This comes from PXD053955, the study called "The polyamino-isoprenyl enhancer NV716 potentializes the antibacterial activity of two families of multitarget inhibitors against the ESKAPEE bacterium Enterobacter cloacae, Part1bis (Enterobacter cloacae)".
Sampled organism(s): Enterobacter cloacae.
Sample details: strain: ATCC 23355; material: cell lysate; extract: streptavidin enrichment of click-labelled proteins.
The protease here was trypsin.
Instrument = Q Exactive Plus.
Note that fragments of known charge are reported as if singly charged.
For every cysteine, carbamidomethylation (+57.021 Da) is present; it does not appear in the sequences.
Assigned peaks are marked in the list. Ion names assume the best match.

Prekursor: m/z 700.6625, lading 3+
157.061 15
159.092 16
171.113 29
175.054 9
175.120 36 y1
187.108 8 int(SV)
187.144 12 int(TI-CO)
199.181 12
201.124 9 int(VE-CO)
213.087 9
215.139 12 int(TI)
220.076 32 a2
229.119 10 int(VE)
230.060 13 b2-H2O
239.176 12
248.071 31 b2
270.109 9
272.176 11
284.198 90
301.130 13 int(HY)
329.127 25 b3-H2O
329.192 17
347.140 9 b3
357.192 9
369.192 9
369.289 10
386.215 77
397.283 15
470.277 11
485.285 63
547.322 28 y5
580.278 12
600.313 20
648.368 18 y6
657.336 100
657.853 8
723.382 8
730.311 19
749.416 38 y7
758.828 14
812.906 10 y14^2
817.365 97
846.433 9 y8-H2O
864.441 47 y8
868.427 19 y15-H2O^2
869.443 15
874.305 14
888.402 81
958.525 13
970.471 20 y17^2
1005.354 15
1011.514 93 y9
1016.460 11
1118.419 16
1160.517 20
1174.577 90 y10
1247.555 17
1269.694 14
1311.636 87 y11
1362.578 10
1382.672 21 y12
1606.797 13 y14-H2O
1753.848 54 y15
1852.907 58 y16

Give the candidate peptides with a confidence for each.
CSVEELAHYFDTTGTTIR
Chance of being right: 0.99
Lower-ranked matches: nothing close

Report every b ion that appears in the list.
b2 and b3.

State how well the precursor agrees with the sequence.
theoretical_mz=700.6616; error=+1.3 ppm.

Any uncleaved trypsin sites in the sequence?
None were missed.

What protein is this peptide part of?
DNA-binding transcriptional repressor (HWQ14_10115, A0A7H8UDP6), residues 20 to 37; number of other genes with the same peptide: 3.